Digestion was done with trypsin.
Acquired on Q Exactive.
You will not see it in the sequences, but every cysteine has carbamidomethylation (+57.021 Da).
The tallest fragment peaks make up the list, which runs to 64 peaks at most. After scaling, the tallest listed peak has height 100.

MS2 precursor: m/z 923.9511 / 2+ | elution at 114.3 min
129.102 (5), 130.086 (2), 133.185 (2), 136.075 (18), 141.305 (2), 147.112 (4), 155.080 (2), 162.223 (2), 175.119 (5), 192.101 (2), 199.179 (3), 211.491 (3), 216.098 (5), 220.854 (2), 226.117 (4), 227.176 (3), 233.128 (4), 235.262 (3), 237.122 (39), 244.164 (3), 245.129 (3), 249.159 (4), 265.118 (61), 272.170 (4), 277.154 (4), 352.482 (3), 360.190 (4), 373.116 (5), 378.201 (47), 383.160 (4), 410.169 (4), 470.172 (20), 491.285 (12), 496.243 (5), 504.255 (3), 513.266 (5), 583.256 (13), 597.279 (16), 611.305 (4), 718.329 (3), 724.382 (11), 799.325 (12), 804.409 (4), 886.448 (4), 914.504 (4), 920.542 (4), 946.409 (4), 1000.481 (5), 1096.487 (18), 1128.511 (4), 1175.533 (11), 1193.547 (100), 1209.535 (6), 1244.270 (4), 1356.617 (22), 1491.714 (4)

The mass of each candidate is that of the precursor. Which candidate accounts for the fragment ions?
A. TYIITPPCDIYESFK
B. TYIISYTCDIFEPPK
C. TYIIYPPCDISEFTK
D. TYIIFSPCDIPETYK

Which one? C, TYIIYPPCDISEFTK. Match counts for b and y ions: 5 for A, 6 for B, 10 for C and 6 for D.

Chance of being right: 0.99
Matched peaks: 129.102 [y1-H2O], 130.086 [y1-NH3], 136.075 [imm(Y)], 147.112 [y1], 199.179 [II-CO internal], 227.176 [II internal], 237.122 [a2], 249.159 [YI-CO internal], 265.118 [b2], 277.154 [YI internal], 360.190 [b3-H2O], 373.116 [PCD internal], 378.201 [b3], 470.172 [PPCD internal], 491.285 [b4], 583.256 [PPCDI internal], 597.279 [y10(2+)], 611.305 [y5], 724.382 [y6], 1096.487 [y9], 1175.533 [y10-H2O], 1193.547 [y10], 1356.617 [y11]